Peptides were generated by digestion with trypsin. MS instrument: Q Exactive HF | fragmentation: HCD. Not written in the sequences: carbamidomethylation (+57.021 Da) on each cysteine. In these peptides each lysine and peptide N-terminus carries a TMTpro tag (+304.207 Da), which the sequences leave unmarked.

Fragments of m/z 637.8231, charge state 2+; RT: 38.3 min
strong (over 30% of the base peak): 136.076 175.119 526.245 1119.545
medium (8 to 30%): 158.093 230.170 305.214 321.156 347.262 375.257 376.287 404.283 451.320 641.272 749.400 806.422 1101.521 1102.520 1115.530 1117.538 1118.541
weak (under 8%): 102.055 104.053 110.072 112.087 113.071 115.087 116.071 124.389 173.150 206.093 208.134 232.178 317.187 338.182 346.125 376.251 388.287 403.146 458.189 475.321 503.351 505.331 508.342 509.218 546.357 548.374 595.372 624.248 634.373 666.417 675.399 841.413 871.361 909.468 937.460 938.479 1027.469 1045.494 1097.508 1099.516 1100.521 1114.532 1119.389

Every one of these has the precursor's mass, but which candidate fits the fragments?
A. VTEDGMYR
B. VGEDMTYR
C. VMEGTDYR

Selected: A, VTEDGMYR. Per candidate, the matched b and y ions number 12 for A, 6 for B and 6 for C.

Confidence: 99%
Fragment ions:
y(1) 175.12
y(2) 338.18
y(4) 526.25
y(5) 641.27
y(7) 871.36
b(1) 404.28
b(2) 505.33
b(3) 634.37
b(4) 749.40
b(5) 806.42
b(6) 937.46
b(7) 1100.52
y(1)-NH3 158.09
y(2)-NH3 321.16
y(4)-NH3 509.22
y(5)-NH3 624.25
a(1) 376.29
a(6) 909.47
internal TED 346.13
internal TEDG 403.15
E immonium 102.06
M immonium 104.05
R-NH3 immonium 112.09
Y immonium 136.08
intact tag 305.21